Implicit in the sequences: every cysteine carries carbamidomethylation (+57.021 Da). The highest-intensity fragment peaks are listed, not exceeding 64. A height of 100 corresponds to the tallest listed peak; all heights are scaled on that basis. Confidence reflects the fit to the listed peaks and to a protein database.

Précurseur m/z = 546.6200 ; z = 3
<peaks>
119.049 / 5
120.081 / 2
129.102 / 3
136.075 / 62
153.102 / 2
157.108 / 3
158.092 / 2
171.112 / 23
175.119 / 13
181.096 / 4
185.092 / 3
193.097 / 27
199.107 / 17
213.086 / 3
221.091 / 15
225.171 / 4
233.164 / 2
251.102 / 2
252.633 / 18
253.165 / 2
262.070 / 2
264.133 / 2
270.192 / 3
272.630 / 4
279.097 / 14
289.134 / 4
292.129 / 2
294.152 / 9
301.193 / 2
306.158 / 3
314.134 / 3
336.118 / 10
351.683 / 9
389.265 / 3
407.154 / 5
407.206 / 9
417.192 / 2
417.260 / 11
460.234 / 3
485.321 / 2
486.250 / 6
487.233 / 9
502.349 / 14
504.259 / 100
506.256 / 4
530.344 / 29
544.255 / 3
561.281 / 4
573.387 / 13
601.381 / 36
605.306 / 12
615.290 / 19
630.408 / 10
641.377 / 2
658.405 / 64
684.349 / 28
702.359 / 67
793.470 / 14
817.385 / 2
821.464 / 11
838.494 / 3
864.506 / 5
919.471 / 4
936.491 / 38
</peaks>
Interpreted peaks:
504.259 → y4
702.359 → y6
658.405 → b6
136.075 → imm(Y)
936.491 → b8
601.381 → b5
530.344 → b4
684.349 → y6-H2O
193.097 → int GY-CO
171.112 → int PT-CO
252.633 → y4²⁺
199.107 → int PT
221.091 → int GY
279.097 → int YD
502.349 → a4
793.470 → a7
175.119 → y1
573.387 → a5
605.306 → y5
821.464 → b7
417.260 → b3
630.408 → a6
336.118 → int GYD
294.152 → y5-H2O²⁺
487.233 → y4-NH3
407.206 → y3
351.683 → y6²⁺
486.250 → y4-H2O
407.154 → int AGYD
919.471 → b8-NH3
181.096 → int PT-H2O
289.134 → y2-NH3
306.158 → y2
389.265 → a3
314.134 → int DPT
185.092 → int DP-CO
270.192 → b2
460.234 → b8-NH3²⁺
213.086 → int DP
157.108 → y1-H2O
817.385 → y7
120.081 → imm(F)
253.165 → b2-NH3
641.377 → b6-NH3
292.129 → int AGY
251.102 → int YD-CO
301.193 → b5²⁺
158.092 → y1-NH3
Sequence: RLFLAGYDPTPTMR, probability 0.99
PTMs: none
Elemental formula: C74H116N20O20S
Precursor mass error: -0.8 ppm
Cleavages seen: 12 of 13
Protein match: Vacuolar protein sorting-associated protein 26A (VPS26A, O75436)
Position in protein: 249-262
Species: Homo sapiens
Measured neutral mass: 1636.838 Da

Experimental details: The specimen is from Homo sapiens. The technique used to fragment the peptides was HCD.